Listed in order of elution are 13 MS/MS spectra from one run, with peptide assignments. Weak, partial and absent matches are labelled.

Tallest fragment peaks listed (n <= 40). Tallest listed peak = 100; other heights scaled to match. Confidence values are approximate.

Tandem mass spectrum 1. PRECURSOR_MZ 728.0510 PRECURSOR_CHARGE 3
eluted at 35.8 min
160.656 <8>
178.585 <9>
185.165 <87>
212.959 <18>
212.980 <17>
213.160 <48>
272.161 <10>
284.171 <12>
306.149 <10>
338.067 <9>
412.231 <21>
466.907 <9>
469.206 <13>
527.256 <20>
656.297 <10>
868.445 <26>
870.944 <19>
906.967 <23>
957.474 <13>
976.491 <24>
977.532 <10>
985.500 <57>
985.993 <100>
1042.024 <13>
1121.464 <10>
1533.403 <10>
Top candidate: VLGTASTEEGQKIVLEN[Deamidated]GAHK
Confidence: 90%
Next best: nothing close
Backbone bonds with an ion: 8 of 20
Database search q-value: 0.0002
Observed mass: 2181.131 Da
Explained peaks: 284.171 y2, 412.231 y4, 527.256 y5, 656.297 y6, 868.445 y8, 870.944 y16(2+), 985.500 y19(2+), 1042.024 y20(2+), 213.160 b2, 976.491 y19-H2O(2+), 185.165 a2, 272.161 int. LGT, 985.993 y19(2+) isotope

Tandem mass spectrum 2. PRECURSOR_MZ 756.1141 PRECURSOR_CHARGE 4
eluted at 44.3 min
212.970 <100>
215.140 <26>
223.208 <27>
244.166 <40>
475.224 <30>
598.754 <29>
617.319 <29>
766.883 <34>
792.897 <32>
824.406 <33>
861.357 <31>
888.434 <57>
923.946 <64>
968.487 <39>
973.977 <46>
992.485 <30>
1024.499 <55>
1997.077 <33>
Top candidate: no peptide assigned
Observed mass: 3020.427 Da

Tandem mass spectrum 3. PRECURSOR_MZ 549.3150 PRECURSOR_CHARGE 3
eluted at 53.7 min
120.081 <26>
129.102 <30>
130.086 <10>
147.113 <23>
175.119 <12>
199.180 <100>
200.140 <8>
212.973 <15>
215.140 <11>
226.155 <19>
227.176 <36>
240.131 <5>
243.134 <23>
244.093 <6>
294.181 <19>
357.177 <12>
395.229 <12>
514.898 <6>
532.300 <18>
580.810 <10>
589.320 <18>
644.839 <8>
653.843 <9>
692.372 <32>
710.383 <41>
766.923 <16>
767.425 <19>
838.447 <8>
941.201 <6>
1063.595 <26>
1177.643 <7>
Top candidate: ILIENPKQW[Oxidation]LTFK
Confidence: 65%
Next best: nothing close
Observed mass: 1644.923 Da
Explained peaks: 147.113 y1, 294.181 y2, 395.229 y3, 710.383 y5, 838.447 y6, 1063.595 y8, 532.300 y8(2+), 1177.643 y9, 589.320 y9(2+), 653.843 y10(2+), 766.923 y12(2+), 227.176 b2, 129.102 y1-H2O, 130.086 y1-NH3, 692.372 y5-H2O, 580.810 y9-NH3(2+), 644.839 y10-H2O(2+), 199.180 a2, 215.140 int. LT, 226.155 int. PK, 243.134 int. IE, 244.093 int. EN, 357.177 int. IEN, 120.081 immonium F, 767.425 y12(2+) isotope

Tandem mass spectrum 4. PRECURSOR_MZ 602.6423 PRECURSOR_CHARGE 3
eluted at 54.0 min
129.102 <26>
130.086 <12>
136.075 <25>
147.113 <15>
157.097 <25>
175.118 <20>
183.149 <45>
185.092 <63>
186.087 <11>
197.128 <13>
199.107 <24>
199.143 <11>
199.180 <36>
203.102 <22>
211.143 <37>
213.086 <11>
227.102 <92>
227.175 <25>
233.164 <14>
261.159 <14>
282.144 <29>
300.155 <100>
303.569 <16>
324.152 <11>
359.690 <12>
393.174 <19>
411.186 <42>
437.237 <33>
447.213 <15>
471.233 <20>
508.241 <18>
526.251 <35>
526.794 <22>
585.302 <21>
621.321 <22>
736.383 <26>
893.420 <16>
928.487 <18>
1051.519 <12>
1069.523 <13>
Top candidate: LLTQDQGQGGAPLPEPSP selected as M+1
Confidence: 90%
Next best: nothing close
Backbone bonds with an ion: 5 of 17
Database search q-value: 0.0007
Observed mass: 1804.905 Da (M+1 peak)
Explained peaks: 203.102 y2, 300.155 y3, 526.251 y5, 736.383 y7, 227.175 b2, 1069.523 b11, 185.092 y2-H2O, 282.144 y3-H2O, 411.186 y4-H2O, 508.241 y5-H2O, 621.321 y6-H2O, 1051.519 b11-H2O, 199.180 a2, 183.149 int. PL-CO, 186.087 int. QG, 199.107 int. PE-CO, 211.143 int. PL, 227.102 int. PE, 324.152 int. PEP, 437.237 int. PLPE

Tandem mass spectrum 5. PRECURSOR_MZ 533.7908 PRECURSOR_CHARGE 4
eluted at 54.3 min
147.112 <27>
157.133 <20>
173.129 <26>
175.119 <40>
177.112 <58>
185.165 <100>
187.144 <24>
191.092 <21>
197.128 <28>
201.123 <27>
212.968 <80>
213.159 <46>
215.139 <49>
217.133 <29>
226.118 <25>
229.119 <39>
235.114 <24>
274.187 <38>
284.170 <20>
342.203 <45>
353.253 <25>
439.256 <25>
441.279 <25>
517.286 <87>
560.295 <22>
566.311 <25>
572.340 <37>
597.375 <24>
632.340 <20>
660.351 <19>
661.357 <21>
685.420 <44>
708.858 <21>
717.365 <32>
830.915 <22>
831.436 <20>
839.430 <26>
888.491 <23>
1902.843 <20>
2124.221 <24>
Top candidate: IVEIPFNSTN[Deamidated]KYQLSIHK
Confidence: 95%
Next best: nothing close
Backbone bonds with an ion: 10 of 17
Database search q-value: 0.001
Observed mass: 2131.134 Da
Explained peaks: 147.112 y1, 284.170 y2, 597.375 y5, 888.491 y7, 566.311 y9(2+), 660.351 y11(2+), 717.365 y12(2+), 839.430 y14(2+), 213.159 b2, 342.203 b3, 708.858 y12-NH3(2+), 830.915 y14-NH3(2+), 185.165 a2, 439.256 int. VEIP

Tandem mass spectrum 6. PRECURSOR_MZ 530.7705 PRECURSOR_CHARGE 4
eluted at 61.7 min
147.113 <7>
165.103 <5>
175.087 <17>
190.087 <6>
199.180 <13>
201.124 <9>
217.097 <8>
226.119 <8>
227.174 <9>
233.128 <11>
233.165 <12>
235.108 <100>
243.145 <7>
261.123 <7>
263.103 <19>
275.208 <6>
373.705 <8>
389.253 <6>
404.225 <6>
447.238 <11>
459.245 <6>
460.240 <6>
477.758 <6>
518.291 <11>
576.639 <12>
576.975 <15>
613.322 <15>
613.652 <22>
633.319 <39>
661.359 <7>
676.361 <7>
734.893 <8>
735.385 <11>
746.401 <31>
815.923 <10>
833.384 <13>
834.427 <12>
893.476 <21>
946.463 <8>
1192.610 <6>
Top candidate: DFQPYFKGEIFLDENKK selected as M+2
Confidence: 99%
Next best: nothing close
Backbone bonds with an ion: 11 of 16
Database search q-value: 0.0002
Observed mass: 2119.053 Da (M+2 peak)
Explained peaks: 147.113 y1, 275.208 y2, 389.253 y3, 518.291 y4, 633.319 y5, 746.401 y6, 373.705 y6(2+), 893.476 y7, 447.238 y7(2+), 1192.610 y10, 815.923 y13(2+), 576.639 y14(3+), 263.103 b2, 235.108 a2, 226.119 int. QP, 233.128 int. PY-CO, 243.145 int. NK, 261.123 int. PY, 576.975 y14(3+) isotope

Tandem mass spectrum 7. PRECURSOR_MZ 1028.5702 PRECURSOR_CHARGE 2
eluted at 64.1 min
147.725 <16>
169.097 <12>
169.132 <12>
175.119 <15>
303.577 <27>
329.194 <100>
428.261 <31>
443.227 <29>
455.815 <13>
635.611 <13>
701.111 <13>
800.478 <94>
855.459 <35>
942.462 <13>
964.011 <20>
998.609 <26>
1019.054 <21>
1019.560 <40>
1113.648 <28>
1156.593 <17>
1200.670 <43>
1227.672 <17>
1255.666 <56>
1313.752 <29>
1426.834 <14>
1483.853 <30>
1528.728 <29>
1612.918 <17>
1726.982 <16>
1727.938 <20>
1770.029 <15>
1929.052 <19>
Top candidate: KAQDEGLLSDVVPFKVPGR selected as M+1
Confidence: 99%
Next best: nothing close
Backbone bonds with an ion: 14 of 18
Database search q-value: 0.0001
Observed mass: 2055.126 Da (M+1 peak)
Explained peaks: 175.119 y1, 329.194 y3, 428.261 y4, 800.478 y7, 998.609 y9, 1113.648 y10, 1200.670 y11, 1313.752 y12, 1426.834 y13, 1483.853 y14, 1612.918 y15, 1727.938 y16, 964.011 y18(2+), 443.227 b4, 855.459 b8, 1156.593 b11, 1255.666 b12, 1019.054 parent-H2O(2+), 1019.560 parent-NH3(2+)

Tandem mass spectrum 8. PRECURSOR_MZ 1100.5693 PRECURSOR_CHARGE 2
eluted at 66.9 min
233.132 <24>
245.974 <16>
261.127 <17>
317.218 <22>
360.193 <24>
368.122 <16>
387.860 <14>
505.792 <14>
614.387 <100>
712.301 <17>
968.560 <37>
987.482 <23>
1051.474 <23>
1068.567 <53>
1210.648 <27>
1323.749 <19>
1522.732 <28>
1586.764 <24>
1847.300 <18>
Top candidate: M[Oxidation]LVSSEDVLHSW[Oxidation]AVPSLGLK
Confidence: 35%
Next best: nothing close
Observed mass: 2199.124 Da
Explained peaks: 317.218 y3, 614.387 y6, 1210.648 y11, 1323.749 y12, 261.127 b2, 360.193 b3, 1586.764 b14, 968.560 y9-H2O, 233.132 a2, 1068.567 parent-CH4SO(2+)

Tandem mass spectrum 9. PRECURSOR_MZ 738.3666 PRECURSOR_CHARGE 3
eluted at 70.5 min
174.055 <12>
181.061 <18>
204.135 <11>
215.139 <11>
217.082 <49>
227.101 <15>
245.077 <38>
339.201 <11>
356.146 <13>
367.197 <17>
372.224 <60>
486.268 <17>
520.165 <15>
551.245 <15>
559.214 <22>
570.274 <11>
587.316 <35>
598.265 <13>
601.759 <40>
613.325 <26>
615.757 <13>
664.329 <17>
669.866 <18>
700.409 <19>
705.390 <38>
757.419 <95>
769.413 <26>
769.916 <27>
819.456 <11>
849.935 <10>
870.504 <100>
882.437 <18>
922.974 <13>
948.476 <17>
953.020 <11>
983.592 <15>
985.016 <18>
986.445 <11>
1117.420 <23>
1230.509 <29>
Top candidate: DEGW[Dioxidation]LAEHM[Oxidation]LILGITNPAGK
Confidence: 85%
Next best: nothing close
Backbone bonds with an ion: 10 of 19
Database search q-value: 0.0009
Observed mass: 2212.078 Da
Explained peaks: 204.135 y2, 372.224 y4, 486.268 y5, 587.316 y6, 757.419 y8, 870.504 y9, 983.592 y10, 985.016 y18(2+), 245.077 b2, 520.165 b4, 1117.420 b9, 559.214 b9(2+), 1230.509 b10, 615.757 b10(2+), 953.020 y18-CH4SO(2+), 217.082 a2, 215.139 int. IT

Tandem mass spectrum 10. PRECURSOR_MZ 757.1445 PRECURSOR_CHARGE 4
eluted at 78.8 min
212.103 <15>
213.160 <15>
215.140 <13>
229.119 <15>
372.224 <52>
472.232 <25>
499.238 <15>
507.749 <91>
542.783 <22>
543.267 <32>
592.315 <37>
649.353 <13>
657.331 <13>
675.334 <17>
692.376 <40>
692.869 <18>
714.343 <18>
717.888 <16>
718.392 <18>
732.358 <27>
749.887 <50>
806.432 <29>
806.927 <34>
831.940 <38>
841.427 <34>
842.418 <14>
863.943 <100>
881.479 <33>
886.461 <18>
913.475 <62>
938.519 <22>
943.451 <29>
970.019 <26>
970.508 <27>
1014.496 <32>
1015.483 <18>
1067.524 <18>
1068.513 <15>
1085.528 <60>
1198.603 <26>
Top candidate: TPESFLGPNAALVDLDSLVSRPGPAM[Oxidation]PGAK selected as M+2
Confidence: 70%
Next best: TPESFLGPNAALVDLDSLVSRP[Oxidation]GPAMPGAK selected as M+2 (15%)
Too few site-determining ions to place the modification firmly.
Observed mass: 3024.549 Da (M+2 peak)
Explained peaks (first sequence): 372.224 y4, 841.427 y9, 542.783 y11(2+), 592.315 y12(2+), 692.376 y14(2+), 749.887 y15(2+), 806.432 y16(2+), 863.943 y17(2+), 913.475 y18(2+), 970.019 y19(2+), 675.334 b6, 732.358 b7, 943.451 b9, 1014.496 b10, 1085.528 b11, 1198.603 b12, 717.888 y15-CH4SO(2+), 831.940 y17-CH4SO(2+), 881.479 y18-CH4SO(2+), 657.331 b6-H2O, 714.343 b7-H2O, 1067.524 b11-H2O, 212.103 int. PN, 213.160 int. LV, 229.119 int. DL, 718.392 y15-CH4SO(2+) isotope, 806.927 y16(2+) isotope

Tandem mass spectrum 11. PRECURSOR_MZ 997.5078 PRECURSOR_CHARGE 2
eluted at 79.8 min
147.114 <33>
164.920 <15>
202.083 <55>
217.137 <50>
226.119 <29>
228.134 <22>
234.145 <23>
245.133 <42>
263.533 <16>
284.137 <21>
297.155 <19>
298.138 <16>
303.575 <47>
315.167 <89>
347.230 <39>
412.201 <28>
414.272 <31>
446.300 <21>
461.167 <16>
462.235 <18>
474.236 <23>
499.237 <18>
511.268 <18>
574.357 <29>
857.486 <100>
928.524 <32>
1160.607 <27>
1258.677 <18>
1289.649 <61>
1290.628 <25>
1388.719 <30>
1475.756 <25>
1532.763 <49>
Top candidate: NSLFGSVETW[Oxidation]PWQVLSK
Confidence: 75%
Next best: nothing close
Observed mass: 1993.001 Da
Explained peaks: 147.114 y1, 234.145 y2, 347.230 y3, 446.300 y4, 574.357 y5, 857.486 y7, 1160.607 y9, 1289.649 y10, 1388.719 y11, 1475.756 y12, 1532.763 y13, 202.083 b2, 315.167 b3, 462.235 b4, 297.155 b3-H2O, 298.138 b3-NH3, 228.134 int. QV, 284.137 int. PW, 412.201 int. PWQ, 511.268 int. PWQV

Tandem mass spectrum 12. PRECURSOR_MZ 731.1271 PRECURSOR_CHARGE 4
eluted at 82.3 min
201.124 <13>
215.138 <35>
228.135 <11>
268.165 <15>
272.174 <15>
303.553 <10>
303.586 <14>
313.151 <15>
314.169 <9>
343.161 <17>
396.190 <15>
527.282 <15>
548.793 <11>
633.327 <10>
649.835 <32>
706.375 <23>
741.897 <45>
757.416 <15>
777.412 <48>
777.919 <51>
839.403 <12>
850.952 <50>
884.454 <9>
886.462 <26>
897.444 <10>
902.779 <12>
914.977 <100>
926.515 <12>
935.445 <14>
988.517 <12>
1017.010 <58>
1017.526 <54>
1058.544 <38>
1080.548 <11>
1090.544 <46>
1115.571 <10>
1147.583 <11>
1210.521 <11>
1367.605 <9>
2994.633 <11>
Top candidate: TLPTNTLM[Oxidation]GFGAFAALTTFWYATRPR selected as M+1
Confidence: 99%
Next best: nothing close
Backbone bonds with an ion: 14 of 25
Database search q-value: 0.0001
Observed mass: 2920.479 Da (M+1 peak)
Explained peaks: 272.174 y2, 548.793 y8(2+), 649.835 y10(2+), 706.375 y11(2+), 741.897 y12(2+), 777.412 y13(2+), 850.952 y14(2+), 886.462 y15(2+), 914.977 y16(2+), 988.517 y17(2+), 1017.010 y18(2+), 1090.544 y19(2+), 902.779 y24(3+), 215.138 b2, 527.282 b5, 1058.544 y19-CH4SO(2+), 313.151 int. PTN, 777.919 y13(2+) isotope

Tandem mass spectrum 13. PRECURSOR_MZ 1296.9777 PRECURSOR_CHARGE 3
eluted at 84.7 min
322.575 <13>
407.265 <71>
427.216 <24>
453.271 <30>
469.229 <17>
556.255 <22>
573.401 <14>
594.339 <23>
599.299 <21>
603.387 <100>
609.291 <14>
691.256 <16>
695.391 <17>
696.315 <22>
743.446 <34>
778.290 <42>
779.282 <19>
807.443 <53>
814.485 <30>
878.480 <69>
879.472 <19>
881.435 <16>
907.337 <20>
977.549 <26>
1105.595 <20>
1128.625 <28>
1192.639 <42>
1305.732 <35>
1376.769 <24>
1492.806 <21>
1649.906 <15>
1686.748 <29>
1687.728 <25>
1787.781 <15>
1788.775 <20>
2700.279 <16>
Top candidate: SPLEEC[Trioxidation]AEGEPFHIVTPLLESWALSQVAGM[Oxidation]PVFLK
Confidence: 40%
Next best: nothing close
Observed mass: 3887.911 Da
Explained peaks: 407.265 y3, 603.387 y5, 807.443 y7, 878.480 y8, 977.549 y9, 1105.595 y10, 1192.639 y11, 1305.732 y12, 1376.769 y13, 427.216 b4, 556.255 b5, 778.290 b7, 907.337 b8, 1686.748 b15, 1787.781 b16, 743.446 y7-CH4SO, 814.485 y8-CH4SO, 881.435 y16-NH3(2+), 453.271 int. PLLE, 469.229 int. PLEE, 594.339 int. PFHIV, 691.256 int. PLEEC[Trioxidation]A, 695.391 int. PFHIVT, 1788.775 b16 isotope

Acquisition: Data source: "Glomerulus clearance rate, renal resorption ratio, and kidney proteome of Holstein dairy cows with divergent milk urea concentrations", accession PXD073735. The sample derives from Bos taurus. Sample conditions: strain: German Holstein; material: kidney cortex and medulla; medium: total mixed ration, 15% crude protein. Protein cleavage by trypsin. Instrument | Q Exactive HF.